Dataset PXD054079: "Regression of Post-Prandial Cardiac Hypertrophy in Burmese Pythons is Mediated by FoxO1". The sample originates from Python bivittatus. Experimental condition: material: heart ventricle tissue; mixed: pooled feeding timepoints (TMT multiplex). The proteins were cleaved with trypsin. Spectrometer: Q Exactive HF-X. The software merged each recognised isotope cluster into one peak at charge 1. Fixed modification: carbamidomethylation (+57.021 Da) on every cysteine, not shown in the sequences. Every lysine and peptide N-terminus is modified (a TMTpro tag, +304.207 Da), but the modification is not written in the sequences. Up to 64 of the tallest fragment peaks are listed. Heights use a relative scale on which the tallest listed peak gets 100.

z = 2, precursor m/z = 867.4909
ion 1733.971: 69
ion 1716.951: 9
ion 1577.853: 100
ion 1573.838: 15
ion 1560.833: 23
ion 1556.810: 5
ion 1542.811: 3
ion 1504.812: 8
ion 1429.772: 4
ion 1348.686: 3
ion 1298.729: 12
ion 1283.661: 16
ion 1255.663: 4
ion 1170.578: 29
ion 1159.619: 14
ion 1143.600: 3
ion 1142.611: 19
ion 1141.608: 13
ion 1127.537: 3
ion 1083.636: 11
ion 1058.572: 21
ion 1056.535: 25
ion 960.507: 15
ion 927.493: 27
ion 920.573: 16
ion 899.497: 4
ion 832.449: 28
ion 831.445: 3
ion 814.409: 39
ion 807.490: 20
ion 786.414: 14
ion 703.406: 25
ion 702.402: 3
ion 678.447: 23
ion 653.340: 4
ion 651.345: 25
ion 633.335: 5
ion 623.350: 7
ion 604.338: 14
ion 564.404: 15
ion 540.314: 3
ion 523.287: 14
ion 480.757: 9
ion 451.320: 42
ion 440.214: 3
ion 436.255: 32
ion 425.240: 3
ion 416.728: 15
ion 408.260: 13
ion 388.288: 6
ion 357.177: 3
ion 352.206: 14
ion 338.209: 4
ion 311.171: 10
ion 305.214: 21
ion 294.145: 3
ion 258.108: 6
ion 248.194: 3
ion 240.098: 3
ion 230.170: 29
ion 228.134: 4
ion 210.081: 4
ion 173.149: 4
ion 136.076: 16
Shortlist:
#1 MSQYLENLK (prob. 0.99)
PTMs: only the fixed ones; Calculated monoisotopic mass: 1732.9679 Da; Bond coverage: 8 of 8; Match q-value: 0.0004; Protein match: NADH-cytochrome b5 reductase (LOC103065095, A0A9F5N0A7); Position in protein: 146-154; Neutral mass: 1732.967 Da
Annotated peaks:
imm. Y: 136.076
NL internal: 228.134
whole tag: 305.214
LEN internal: 357.177
a1: 408.260
b1: 436.255
y1: 451.320
b2: 523.287
y2: 564.404
a3: 623.350
b3-H2O: 633.335
b3: 651.345
y3: 678.447
a4: 786.414
y4: 807.490
b4: 814.409
a5: 899.497
y5: 920.573
b5: 927.493
b6: 1056.535
y6: 1083.636
b7: 1170.578
a8: 1255.663
b8: 1283.661
y8: 1298.729
precursor: 1733.971